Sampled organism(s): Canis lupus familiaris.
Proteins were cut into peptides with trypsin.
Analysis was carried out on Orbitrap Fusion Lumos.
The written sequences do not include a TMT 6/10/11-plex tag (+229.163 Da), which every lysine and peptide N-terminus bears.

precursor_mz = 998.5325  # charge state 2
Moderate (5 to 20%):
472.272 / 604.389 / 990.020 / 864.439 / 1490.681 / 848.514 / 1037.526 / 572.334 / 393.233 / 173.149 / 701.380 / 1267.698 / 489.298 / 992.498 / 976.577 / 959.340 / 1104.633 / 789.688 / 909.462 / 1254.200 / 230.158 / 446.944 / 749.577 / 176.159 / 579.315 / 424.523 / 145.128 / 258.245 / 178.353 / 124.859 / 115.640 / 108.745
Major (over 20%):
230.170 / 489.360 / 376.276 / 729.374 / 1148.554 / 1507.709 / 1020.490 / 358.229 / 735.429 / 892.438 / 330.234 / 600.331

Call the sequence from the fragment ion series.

The precursor appears at m/z 998.5325 with charge 2+; its neutral mass is 1995.050 Da.

Series: y; read from: C-terminus; start: water plus a proton (19.018):
y1 376.276: +357.258 = K(+229.16)
y2 489.360: +113.084 = L/I
y3 604.389: +115.029 = D
y4 735.429: +131.040 = M
y5 848.514: +113.085 = L/I
y6 976.577: +128.063 = Q
y7 1104.633: +128.056 = Q
y8 1267.698: +163.065 = Y
Subtracting the last y ion from MH+: 728.36 = an open gap

Starting from a proton (1.007), the b series reads from the N-terminus:
b1 358.229: +357.222 = Q with the terminal +229.16
b2 472.272: +114.043 = N
b3 600.331: +128.059 = Q
b4 729.374: +129.043 = E
b5 892.438: +163.064 = Y
b6 1020.490: +128.052 = Q
b7 1148.554: +128.064 = Q
b(n) 1507.709: +359.155 = an open gap
What is left from the last b ion to MH+ less water: 470.34 = a gap (could be K(+229.16) + L/I, in either order)

QNQEYQQLMDIK, calculated mass 1995.050 Da, is the peptide that was matched. These steps cannot tell L from I.

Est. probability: 0.99
Marked peaks:
- 376.276: y1
- 489.360: y2
- 604.389: y3
- 735.429: y4
- 848.514: y5
- 976.577: y6
- 1104.633: y7
- 1267.698: y8
- 358.229: b1
- 472.272: b2
- 600.331: b3
- 729.374: b4
- 892.438: b5
- 1020.490: b6
- 1148.554: b7
- 1507.709: b10
- 1490.681: b10-NH3
- 330.234: a1
- 572.334: a3
- 701.380: a4
- 864.439: a5
- 992.498: a6
- 990.020: prec-NH3^2+
- 230.170: intact tag